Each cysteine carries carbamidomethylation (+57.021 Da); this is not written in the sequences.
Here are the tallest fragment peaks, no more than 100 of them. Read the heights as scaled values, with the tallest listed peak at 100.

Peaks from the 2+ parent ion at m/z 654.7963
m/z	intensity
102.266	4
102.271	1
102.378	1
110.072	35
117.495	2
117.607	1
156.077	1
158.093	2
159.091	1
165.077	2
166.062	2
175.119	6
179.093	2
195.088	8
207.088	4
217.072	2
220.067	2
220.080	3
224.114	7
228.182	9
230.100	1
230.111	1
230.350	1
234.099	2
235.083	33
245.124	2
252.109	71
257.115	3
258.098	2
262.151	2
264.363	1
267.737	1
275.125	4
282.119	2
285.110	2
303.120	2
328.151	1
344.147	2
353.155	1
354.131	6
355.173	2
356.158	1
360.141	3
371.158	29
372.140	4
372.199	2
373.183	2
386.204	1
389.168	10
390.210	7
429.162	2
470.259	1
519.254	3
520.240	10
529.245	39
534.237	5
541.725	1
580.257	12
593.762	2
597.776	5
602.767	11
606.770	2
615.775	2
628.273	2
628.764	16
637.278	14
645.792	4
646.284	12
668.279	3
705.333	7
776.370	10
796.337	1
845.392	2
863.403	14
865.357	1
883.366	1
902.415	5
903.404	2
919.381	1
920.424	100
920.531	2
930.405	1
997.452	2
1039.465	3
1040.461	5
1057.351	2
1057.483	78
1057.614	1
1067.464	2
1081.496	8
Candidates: {"NHHGSAWEQSR": 0.99}
Modifications: none; Calculated monoisotopic mass: 1307.5755 Da; Intensity explained: 77%; Bond coverage: 10 of 10; Species: Homo sapiens; Residues the ladder does not order: none
Ions assigned:
m/z 110.072: imm H
m/z 158.093: y1-NH3
m/z 159.091: imm W
m/z 175.119: y1
m/z 195.088: int HG
m/z 224.114: a2
m/z 234.099: b2-H2O
m/z 235.083: b2-NH3
m/z 245.124: y2-NH3
m/z 252.109: b2
m/z 262.151: y2
m/z 275.125: int HH
m/z 282.119: int HGS
m/z 353.155: int HGSA
m/z 371.158: b3-H2O
m/z 372.140: b3-NH3
m/z 372.199: y3-H2O
m/z 373.183: y3-NH3
m/z 389.168: b3
m/z 390.210: y3
m/z 429.162: b4-NH3
m/z 519.254: y4
m/z 520.240: y9-H2O^2
m/z 529.245: y9^2
m/z 597.776: y10^2
m/z 645.792: parent-H2O^2
m/z 646.284: parent-NH3^2
m/z 705.333: y5
m/z 776.370: y6
m/z 845.392: y7-H2O
m/z 863.403: y7
m/z 902.415: y8-H2O
m/z 903.404: y8-NH3
m/z 919.381: b8
m/z 920.424: y8
m/z 1039.465: y9-H2O
m/z 1040.461: y9-NH3
m/z 1057.483: y9

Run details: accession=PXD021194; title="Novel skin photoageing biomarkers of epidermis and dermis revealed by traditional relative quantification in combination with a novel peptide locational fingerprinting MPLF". Derived from Homo sapiens. Sample details: material: skin epidermis. Protease: trypsin. Instrument = Q Exactive; fragmentation = HCD.